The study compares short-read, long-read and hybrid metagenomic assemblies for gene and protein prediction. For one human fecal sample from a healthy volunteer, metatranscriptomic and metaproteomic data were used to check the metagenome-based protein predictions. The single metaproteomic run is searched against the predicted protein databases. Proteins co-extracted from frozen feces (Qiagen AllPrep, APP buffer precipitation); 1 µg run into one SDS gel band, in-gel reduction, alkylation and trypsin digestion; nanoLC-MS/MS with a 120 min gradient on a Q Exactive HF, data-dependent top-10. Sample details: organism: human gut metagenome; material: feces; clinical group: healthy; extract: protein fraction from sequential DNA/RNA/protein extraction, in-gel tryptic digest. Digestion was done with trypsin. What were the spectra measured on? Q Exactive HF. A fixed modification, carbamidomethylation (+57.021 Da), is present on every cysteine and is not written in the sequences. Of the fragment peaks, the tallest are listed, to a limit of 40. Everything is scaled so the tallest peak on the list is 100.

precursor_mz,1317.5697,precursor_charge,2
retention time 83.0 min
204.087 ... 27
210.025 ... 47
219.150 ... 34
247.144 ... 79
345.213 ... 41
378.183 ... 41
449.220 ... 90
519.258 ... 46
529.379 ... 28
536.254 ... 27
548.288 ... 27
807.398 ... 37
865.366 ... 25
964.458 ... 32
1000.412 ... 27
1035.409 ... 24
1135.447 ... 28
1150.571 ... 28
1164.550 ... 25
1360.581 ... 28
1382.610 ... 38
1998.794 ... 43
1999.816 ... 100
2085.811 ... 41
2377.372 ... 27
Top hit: FVMAVSPLDCM[+15.9949]GCGECVTVCPTK
Confidence: highly likely
Formula: C108H176N28O36S6
Neutral mass: 2633.125 Da
Residues the ladder does not order: F1-V2, P7-E15, C16-C20, P21-K23
Fragment annotation: 219.150 a2, 247.144 b2, 345.213 y3, 378.183 b3, 449.220 b4, 548.288 b5, 964.458 y8, 1000.412 y17++, 1035.409 y18-NH3++, 1999.816 y17